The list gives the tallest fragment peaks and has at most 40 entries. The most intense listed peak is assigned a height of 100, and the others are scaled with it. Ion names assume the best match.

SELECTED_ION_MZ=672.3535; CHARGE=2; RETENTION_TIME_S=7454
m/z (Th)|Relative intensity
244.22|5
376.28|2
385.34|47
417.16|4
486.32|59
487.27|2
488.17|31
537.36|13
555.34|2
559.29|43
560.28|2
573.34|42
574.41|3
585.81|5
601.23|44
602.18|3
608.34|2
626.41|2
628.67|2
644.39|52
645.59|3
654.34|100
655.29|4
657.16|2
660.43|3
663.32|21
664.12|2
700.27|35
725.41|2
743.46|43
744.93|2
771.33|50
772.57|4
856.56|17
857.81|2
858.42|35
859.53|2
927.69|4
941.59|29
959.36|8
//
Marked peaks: 385.34 is y3, 417.16 is b3, 486.32 is y4, 487.27 is y4 isotope, 488.17 is b4, 555.34 is y5-18, 573.34 is y5, 574.41 is y5 isotope, 585.81 is y11(2+), 601.23 is b5, 602.18 is b5 isotope, 626.41 is y6-18, 644.39 is y6, 645.59 is y6 isotope, 663.32 is precursor-18(2+), 700.27 is b6, 725.41 is y7-18, 743.46 is y7, 771.33 is b7, 856.56 is y8, 858.42 is b8, 859.53 is b8 isotope, 927.69 is y9, 941.59 is b9-18, 959.36 is b9
Sequence: (ac)-MDQAIVASTPLR (confident)
Modified residues: acetylation on the N-terminus; Calculated mass: 1342.6915 Da; Precursor mass error: +0.7 ppm; Backbone bonds with an ion: 8 of 11; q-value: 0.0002; Observed mass: 1342.692 Da; Residues whose order the peaks leave open: D2-Q3, P10-R12

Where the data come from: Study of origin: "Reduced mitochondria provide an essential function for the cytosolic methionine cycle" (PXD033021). The sample was prepared from Paratrimastix pyriformis. Sample conditions: material: cells; tmt channels: differential centrifugation subcellular fractions (LOPIT). Proteolytic enzyme: trypsin. The fragmentation method was CID, and the measurements were made on Orbitrap Fusion. MS2 resolution: low (0.5 m/z tolerance).